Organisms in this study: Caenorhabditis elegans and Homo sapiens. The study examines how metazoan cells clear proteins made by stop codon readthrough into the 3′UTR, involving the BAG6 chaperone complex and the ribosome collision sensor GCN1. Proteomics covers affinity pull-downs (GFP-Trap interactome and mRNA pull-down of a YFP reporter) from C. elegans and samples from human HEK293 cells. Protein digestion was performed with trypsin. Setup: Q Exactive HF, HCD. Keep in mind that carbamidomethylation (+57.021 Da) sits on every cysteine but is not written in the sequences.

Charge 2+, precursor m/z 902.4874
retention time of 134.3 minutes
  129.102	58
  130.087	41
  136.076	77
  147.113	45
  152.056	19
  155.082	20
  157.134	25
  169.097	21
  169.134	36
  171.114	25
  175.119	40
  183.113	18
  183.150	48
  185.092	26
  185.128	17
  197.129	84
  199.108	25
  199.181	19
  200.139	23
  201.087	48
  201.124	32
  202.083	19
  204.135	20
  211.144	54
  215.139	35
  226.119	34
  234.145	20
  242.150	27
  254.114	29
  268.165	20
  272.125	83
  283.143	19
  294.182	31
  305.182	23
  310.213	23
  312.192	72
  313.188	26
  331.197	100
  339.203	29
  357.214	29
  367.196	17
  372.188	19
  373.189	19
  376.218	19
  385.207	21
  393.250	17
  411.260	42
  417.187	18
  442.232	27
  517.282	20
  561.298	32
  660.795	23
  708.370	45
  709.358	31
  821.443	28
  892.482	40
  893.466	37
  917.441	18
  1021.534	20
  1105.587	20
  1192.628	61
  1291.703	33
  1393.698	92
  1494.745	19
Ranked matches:
* VPITPFQQALSYQPSK 99%
Bond coverage: 9 of 15 | Taxon: Caenorhabditis elegans | Observed mass: 1802.960 Da | Order not shown by the fragments: V1-P2, P5-Q7, A9-L10, S11-Q13
Marked peaks: 331.20 (y3) | 197.13 (b2) | 136.08 (Y immonium) | 312.19 (internal PIT) | 129.10 (y1-H2O) | 147.11 (y1) | 411.26 (b4) | 130.09 (y1-NH3) | 893.47 (y8) | 169.13 (a2) | 294.18 (internal PIT-H2O) | 709.36 (y6) | 442.23 (y4-NH3) | 313.19 (y3-H2O) | 310.21 (b3) | 234.15 (y2) | 1021.53 (y9) | 373.19 (internal PFQ) | 393.25 (b4-H2O)